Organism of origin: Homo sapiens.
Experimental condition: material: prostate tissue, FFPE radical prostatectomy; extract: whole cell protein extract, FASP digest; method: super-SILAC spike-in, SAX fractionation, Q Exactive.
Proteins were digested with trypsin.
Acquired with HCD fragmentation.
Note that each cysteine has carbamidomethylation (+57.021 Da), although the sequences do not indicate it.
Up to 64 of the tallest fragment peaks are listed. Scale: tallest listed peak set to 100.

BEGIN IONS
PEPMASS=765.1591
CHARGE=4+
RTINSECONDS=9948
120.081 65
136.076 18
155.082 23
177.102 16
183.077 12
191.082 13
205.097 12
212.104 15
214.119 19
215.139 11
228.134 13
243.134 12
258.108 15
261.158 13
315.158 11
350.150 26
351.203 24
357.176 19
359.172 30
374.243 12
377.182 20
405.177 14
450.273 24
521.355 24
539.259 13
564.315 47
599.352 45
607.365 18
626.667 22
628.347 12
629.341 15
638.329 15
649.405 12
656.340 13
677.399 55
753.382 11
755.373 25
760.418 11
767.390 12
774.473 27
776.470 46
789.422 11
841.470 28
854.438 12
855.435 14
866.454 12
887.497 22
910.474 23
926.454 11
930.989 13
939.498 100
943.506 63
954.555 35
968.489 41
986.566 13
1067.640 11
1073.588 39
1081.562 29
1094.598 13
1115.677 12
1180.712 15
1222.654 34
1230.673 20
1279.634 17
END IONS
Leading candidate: EAGFPPGVVNIVPGFGPTVGAAISSHPQINK
Confidence in the match: fairly confident
Modified residues: none
Chemical formula: C140H217N37O40
Theoretical neutral mass: 3056.6084 Da
Bond coverage: 14 of 30
From protein: Retinaldehyde dehydrogenase 3 (ALDH1A3, P47895)
Ions assigned: 120.081 [immonium F] | 183.077 [b2-H2O] | 228.134 [int. VGA] | 258.108 [b3] | 261.158 [y2] | 351.203 [int. PPGV] | 359.172 [int. PGFG] | 374.243 [y3] | 377.182 [a4] | 405.177 [b4] | 450.273 [int. PPGVV] | 564.315 [int. PPGVVN] | 599.352 [y5] | 626.667 [y19+++] | 755.373 [b8] | 760.418 [y15++] | 854.438 [b9] | 910.474 [y8] | 930.989 [y19-NH3++] | 939.498 [y19++] | 968.489 [b10] | 1081.562 [b11] | 1094.598 [y10] | 1222.654 [y12]